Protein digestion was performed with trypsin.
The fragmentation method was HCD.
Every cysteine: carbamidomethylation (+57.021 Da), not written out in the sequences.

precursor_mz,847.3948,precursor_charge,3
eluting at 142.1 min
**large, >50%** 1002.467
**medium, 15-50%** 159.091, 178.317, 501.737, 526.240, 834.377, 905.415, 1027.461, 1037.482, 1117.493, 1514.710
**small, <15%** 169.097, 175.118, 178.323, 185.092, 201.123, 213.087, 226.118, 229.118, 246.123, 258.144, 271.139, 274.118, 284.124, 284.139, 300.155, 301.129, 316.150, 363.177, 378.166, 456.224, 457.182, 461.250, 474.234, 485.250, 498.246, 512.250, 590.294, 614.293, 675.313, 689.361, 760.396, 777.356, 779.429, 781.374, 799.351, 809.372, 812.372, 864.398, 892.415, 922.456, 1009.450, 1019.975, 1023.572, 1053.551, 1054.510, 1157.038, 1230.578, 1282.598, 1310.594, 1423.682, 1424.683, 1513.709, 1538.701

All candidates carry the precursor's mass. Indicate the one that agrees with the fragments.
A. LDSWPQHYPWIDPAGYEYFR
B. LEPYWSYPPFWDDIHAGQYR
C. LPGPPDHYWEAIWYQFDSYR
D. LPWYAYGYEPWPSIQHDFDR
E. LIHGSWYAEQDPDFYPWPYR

LDSWPQHYPWIDPAGYEYFR, candidate A. Matches (b and y ions) = 19 for A, 2 for B, 1 for C, 1 for D and 1 for E.

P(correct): 0.99
Peak labels:
159.09,imm W
169.10,int PA
175.12,y1
185.09,int DP-CO
201.12,a2
213.09,int DP
226.12,int PQ
229.12,b2
246.12,int SW-CO
274.12,int SW
284.12,int DPA
284.14,int WP
301.13,int HY
316.15,b3
363.18,int PQH
485.25,y3
501.74,y8^2
512.25,int PWID
526.24,int PQHY
614.29,y4
777.36,y5
809.37,b13-H2O^2
834.38,y6
864.40,b7
905.42,y7
1002.47,y8
1009.45,b8-H2O
1019.98,y16^2
1027.46,b8
1117.49,y9
1230.58,y10
1282.60,a10
1310.59,b10
1423.68,b11
1424.68,b11+i
1513.71,y12
1514.71,y12+i
1538.70,b12